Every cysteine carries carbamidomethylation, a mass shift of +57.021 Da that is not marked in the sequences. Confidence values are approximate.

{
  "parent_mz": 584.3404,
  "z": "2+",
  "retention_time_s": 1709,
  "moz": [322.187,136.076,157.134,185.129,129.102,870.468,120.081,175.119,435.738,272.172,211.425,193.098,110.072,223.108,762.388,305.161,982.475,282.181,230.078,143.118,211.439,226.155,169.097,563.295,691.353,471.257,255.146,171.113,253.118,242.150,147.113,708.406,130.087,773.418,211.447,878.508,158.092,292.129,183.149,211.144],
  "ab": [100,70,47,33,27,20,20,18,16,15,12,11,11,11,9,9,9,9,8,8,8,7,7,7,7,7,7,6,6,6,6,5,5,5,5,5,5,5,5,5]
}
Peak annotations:
y1 +K 147.113
y7 773.418
y8 +P 870.468
y8^2+ 435.738
b2 +LA 185.129
y1-H2O 129.102
y1-NH3 130.087
a2 157.134
int AIP 282.181
imm. H 110.072
Peptide call: LAIPSTHSLTK
Certainty: good, 90%
Chemical formula: C52H90N14O16; Monoisotopic mass: 1166.6659 Da; Mass error: +0.3 ppm; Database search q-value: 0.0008; Protein match: Protocadherin Fat 4 (BOX15_Mlig026607g4, A0A267FTS4); Organism: Macrostomum lignano; Precursor neutral mass: 1166.666 Da

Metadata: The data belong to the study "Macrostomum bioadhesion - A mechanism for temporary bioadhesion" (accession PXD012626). Biological source: Macrostomum lignano. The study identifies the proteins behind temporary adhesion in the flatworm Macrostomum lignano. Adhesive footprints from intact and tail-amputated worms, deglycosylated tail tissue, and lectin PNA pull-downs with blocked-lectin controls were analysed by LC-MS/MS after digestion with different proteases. Peptides were produced with trypsin as the protease. Acquisition: HCD on Q Exactive.